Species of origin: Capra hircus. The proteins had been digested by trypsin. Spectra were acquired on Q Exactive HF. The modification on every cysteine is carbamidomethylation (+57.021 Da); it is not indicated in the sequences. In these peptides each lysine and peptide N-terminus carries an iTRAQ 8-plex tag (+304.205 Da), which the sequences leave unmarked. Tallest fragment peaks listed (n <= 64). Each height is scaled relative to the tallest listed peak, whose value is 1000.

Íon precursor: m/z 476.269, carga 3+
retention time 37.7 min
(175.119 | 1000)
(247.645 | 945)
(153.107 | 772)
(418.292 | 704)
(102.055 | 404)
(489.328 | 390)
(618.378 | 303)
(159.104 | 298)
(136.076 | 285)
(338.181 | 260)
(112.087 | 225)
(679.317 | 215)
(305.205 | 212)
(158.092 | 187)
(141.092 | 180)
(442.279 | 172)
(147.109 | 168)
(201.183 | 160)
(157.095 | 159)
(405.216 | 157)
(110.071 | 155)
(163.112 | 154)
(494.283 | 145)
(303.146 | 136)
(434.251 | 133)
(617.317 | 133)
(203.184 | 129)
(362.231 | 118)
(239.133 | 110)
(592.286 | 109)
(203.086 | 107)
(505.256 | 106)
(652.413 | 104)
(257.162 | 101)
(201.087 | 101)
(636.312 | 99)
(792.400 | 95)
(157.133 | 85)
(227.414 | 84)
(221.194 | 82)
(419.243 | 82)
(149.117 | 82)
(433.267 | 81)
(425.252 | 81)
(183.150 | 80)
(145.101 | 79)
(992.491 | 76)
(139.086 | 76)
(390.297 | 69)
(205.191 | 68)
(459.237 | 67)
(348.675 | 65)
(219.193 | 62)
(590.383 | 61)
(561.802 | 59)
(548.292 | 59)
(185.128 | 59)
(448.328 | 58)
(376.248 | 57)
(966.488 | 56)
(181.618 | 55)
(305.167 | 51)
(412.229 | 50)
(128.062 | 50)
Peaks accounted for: 102.055 -> immonium E, 112.087 -> immonium R-NH3, 136.076 -> immonium Y, 158.092 -> y1-NH3, 175.119 -> y1, 201.087 -> int. AE, 239.133 -> y3-NH3(2+), 247.645 -> y3(2+), 348.675 -> y5(2+), 405.216 -> y6(2+), 418.292 -> b1, 494.283 -> y3, 505.256 -> y8(2+), 590.383 -> a3, 592.286 -> y4-NH3, 618.378 -> b3, 679.317 -> y5-NH3, 792.400 -> y6-NH3
Best candidate: LAELSDYRR
Estimated probability: 0.99
Other candidates: none
Mods: only the fixed ones
Cleavages seen: 5 of 8